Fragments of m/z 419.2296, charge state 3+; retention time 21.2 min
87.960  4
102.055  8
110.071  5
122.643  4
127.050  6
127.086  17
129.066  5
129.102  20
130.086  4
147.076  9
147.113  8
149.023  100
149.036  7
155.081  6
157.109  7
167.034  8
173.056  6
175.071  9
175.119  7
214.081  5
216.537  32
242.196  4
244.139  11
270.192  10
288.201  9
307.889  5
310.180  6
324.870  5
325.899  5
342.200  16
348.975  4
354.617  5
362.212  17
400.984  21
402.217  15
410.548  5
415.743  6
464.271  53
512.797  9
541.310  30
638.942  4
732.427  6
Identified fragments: 147.076 = a2, 157.109 = y1-H2O, 175.071 = b2, 175.119 = y1, 214.081 = b3-H2O, 244.139 = y2-H2O, 342.200 = y9^3+, 415.743 = y7^2+, 464.271 = y8^2+, 512.797 = y9^2+, 541.310 = y10^2+
Candidate: SSGPPTTIPRSR
Confidence in the match: fairly high
Formula: C52H90N18O18
Calculated mass: 1254.6680 Da
Matched intensity: 31%
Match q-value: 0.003
Protein: 2-oxoglutarate dehydrogenase-like, mitochondrial (Ogdhl, E9Q7L0)
Location: 33-44
Organism: Mus musculus
Neutral mass: 1254.667 Da
Order not shown by the fragments: T6-S11

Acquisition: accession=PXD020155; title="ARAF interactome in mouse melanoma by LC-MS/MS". The material is from Mus musculus. The sample: strain: NRAS-mutated mouse melanoma cells; material: cultured melanoma cells; medium: HAM F-12 with 10% fetal bovine serum; extract: anti-ARAF immunoprecipitation, on-bead tryptic digest. The proteins had been digested by trypsin. Instrument = Q Exactive HF-X; fragmentation = HCD.